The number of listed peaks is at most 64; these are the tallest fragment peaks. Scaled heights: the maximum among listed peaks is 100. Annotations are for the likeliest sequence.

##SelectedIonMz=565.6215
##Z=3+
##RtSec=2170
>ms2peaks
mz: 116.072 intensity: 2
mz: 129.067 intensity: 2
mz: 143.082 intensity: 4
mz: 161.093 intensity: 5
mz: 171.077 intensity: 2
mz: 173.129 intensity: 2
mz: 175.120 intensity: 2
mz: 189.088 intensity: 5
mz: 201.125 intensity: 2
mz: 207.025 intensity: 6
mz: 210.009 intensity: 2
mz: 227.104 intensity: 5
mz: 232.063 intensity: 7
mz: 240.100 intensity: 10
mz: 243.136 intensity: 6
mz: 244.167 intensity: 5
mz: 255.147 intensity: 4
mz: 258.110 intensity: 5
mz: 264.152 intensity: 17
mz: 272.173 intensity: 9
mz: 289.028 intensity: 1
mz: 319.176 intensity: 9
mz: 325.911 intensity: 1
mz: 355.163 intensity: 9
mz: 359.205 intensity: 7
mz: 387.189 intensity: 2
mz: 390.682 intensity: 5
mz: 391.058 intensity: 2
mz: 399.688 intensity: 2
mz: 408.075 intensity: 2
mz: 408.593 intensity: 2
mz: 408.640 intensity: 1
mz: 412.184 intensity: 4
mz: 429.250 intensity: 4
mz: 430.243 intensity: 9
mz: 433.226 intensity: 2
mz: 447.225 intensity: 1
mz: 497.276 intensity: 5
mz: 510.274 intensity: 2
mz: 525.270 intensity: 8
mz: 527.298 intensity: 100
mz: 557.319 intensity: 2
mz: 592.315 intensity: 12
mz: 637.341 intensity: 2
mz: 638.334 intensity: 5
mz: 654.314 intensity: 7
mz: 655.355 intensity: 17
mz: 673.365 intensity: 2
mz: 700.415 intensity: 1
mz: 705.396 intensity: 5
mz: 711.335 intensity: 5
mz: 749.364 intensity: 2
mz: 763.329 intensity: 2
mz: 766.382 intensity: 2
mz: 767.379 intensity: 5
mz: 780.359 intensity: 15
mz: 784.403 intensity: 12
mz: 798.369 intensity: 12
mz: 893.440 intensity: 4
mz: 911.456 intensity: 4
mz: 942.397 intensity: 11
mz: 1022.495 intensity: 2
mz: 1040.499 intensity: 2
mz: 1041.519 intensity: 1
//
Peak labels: 175.120 y1 +R; 272.173 y2 +P; 359.205 y3 +S; 430.243 y4 +A; 527.298 y5 +P; 264.152 y5++; 655.355 y6 +Q; 784.403 y7 +E; 227.104 b2 +PE; 355.163 b3 +Q; 412.184 b4 +G; 525.270 b5 +L; 654.314 b6 +E; 711.335 b7 +G; 798.369 b8 +S; 911.456 b9 +L; 1040.499 b10 +E; 255.147 y2-NH3; 510.274 y5-NH3; 637.341 y6-H2O; 638.334 y6-NH3; 319.176 y6-H2O++; 766.382 y7-H2O; 767.379 y7-NH3; 780.359 b8-H2O; 893.440 b9-H2O; 1022.495 b10-H2O; 497.276 a5; 173.129 internal SL-CO; 201.125 internal SL; 240.100 internal EQ-H2O; 243.136 internal LE; 258.110 internal EQ; 387.189 internal LEGS
Shortlist:
1. PEQGLEGSLEQPASPR, almost certain, 99%
Mods: none | Cleavages seen: 14 of 15 | Measured neutral mass: 1693.843 Da

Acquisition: organism=Homo sapiens. Fragmentation by HCD.